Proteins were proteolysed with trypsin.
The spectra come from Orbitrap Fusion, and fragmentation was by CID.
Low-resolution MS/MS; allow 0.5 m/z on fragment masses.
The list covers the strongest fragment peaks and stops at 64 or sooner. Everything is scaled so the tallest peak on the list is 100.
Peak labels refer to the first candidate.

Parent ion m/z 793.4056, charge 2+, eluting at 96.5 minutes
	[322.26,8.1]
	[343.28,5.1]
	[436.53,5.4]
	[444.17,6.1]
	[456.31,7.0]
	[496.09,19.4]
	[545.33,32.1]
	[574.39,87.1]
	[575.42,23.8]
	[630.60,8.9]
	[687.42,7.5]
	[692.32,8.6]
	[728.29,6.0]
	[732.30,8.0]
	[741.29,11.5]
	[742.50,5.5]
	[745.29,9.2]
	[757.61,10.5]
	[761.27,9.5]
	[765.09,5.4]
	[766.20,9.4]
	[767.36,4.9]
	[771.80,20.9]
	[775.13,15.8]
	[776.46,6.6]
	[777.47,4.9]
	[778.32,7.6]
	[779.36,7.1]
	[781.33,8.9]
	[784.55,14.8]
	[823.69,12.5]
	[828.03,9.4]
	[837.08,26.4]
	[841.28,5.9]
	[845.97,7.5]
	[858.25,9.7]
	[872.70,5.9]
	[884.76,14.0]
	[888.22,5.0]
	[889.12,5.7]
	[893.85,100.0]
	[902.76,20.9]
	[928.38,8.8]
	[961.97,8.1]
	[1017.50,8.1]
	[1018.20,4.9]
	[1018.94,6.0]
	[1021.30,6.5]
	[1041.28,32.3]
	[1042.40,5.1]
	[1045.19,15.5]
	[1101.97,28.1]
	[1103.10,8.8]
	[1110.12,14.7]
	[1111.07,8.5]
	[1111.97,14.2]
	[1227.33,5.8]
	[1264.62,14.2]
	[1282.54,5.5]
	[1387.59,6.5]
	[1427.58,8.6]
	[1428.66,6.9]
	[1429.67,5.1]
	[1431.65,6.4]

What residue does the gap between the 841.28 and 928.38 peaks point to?
Observed difference: 87.10. Matching residue: serine (S). Residue mass: 87.03.

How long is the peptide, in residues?
Length: 11 residues.

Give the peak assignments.
y8 1041.28; b3 545.33; precursor-18^2+ 784.55; b9 1264.62; b6 858.25; b5 745.29; y7 928.38; y2 322.26; b7 1021.30; y5 728.29; y6 841.28; y10 1227.33; y8 iso1 1042.40

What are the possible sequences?
* [+229.1629]-EADLSLYNEFR | confident

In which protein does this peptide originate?
Rab-3A-interacting protein (RAB3IP, Q96QF0), residues 312 to 322.

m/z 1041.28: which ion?
The ion y8 gives the peak at m/z 1041.28; it corresponds to the last 8 residues (LSLYNEFR), charge 1+.

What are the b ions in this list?
b3, b5, b6, b7 and b9.